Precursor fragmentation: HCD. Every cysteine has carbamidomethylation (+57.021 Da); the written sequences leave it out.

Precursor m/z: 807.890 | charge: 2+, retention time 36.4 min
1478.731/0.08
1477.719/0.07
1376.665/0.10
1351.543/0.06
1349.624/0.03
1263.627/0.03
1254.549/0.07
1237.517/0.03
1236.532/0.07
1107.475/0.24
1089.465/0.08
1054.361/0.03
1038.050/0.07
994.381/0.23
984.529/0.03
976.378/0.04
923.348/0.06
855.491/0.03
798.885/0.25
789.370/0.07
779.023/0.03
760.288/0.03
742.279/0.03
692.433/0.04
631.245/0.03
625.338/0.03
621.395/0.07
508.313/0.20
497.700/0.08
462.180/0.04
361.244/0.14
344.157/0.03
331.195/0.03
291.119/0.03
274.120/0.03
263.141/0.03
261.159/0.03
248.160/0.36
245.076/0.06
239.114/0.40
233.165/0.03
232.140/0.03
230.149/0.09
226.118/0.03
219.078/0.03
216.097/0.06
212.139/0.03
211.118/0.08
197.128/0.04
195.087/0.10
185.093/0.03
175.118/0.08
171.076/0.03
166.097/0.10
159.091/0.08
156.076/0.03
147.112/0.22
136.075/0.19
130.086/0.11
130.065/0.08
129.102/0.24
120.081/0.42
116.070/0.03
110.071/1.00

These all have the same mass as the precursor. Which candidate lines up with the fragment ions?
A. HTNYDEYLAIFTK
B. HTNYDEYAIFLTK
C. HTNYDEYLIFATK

Answer: B (HTNYDEYAIFLTK).

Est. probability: 90%
Interpreted peaks: 110.071 = imm. H, 120.081 = imm. F, 129.102 = y1-H2O, 130.086 = y1-NH3, 136.075 = imm. Y, 147.112 = y1, 211.118 = a2, 216.097 = internal TN, 230.149 = y2-H2O, 233.165 = internal IF-CO, 239.114 = b2, 245.076 = internal DE, 248.160 = y2, 261.159 = internal IF, 361.244 = y3, 462.180 = b7²⁺, 497.700 = b8²⁺, 508.313 = y4, 621.395 = y5, 631.245 = b5, 692.433 = y6, 742.279 = b6-H2O, 760.288 = b6, 798.885 = precursor-H2O²⁺, 855.491 = y7, 923.348 = b7, 976.378 = b8-H2O, 984.529 = y8, 994.381 = b8, 1089.465 = b9-H2O, 1107.475 = b9, 1236.532 = b10-H2O, 1237.517 = b10-NH3, 1254.549 = b10, 1349.624 = b11-H2O, 1376.665 = y11, 1477.719 = y12, 1478.731 = y12 13C